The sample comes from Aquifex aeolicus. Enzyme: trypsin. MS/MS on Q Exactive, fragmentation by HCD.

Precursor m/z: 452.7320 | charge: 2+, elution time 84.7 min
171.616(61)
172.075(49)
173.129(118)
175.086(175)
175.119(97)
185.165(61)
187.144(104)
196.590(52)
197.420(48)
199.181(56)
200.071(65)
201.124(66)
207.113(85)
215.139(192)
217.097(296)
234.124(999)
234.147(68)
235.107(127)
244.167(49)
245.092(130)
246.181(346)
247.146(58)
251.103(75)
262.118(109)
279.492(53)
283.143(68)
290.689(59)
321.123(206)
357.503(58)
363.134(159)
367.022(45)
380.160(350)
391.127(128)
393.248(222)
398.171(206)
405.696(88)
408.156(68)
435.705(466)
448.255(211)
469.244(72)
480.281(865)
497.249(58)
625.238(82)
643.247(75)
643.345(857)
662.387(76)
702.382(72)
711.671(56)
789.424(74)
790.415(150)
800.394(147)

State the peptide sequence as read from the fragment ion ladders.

With m/z 452.7320 and charge 2+, the precursor has a neutral mass of 903.449 Da.

Reading from the C-terminal end, the y series starts at water plus a proton (19.018):
y2 246.181: +227.163 = a gap that may be K + V (this step gives no order)
y3 393.248: +147.067 = F
y4 480.281: +87.033 = S
y5 643.345: +163.064 = Y
y6 790.415: +147.070 = F
Remaining mass between the last y ion and MH+: 114.04 = N

Combined: NFYSF[227.163 Da]. These steps give only the mass of each gap.

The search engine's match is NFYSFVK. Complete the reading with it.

VK accounts for the 227.163 gap (calc. 227.163).
Its calculated mass is 903.449 Da, and the precursor gives 903.449.

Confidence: firm, 99%
Ions assigned: internal SF-CO at 207.113; internal SF-H2O at 217.097; a2 at 234.124; internal SF at 235.107; b2-NH3 at 245.092; y2 at 246.181; internal FV at 247.146; internal YS at 251.103; b2 at 262.118; internal FYS-H2O at 380.160; y3 at 393.248; internal FYS at 398.171; b3-NH3 at 408.156; y4 at 480.281; y5 at 643.345; y6 at 790.415